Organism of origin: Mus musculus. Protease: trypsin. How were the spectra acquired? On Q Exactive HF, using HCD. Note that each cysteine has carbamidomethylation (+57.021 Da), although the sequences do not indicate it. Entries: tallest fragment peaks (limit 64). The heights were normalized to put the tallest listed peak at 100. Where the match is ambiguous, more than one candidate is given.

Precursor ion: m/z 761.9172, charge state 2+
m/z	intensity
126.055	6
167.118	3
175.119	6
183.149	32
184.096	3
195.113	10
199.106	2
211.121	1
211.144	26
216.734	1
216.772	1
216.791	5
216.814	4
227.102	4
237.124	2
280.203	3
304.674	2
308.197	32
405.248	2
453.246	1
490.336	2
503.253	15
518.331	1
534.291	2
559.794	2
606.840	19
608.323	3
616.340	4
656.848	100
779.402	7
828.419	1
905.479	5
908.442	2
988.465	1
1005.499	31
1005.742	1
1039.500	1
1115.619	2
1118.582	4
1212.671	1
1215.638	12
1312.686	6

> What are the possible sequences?
PLPPLPEYGGK[Succinyl]VR 0.90

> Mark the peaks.
y1: 175.119
y5: 616.340
y6: 779.402
y7: 908.442
y8: 1005.499
y8++: 503.253
y9: 1118.582
y9++: 559.794
y10: 1215.638
y10++: 608.323
y11: 1312.686
y11++: 656.848
b2: 211.144
b3: 308.197
b4: 405.248
b5: 518.331
y8-NH3: 988.465
a2: 183.149
a3: 280.203
a5: 490.336
int. PP-CO: 167.118
int. PP: 195.113
int. PE-CO: 199.106
int. PE: 227.102
int. PPLPE: 534.291

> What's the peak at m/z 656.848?
m/z 656.848 represents y11++, namely the last 11 residues (PPLPEYGGKVR), charge 2+.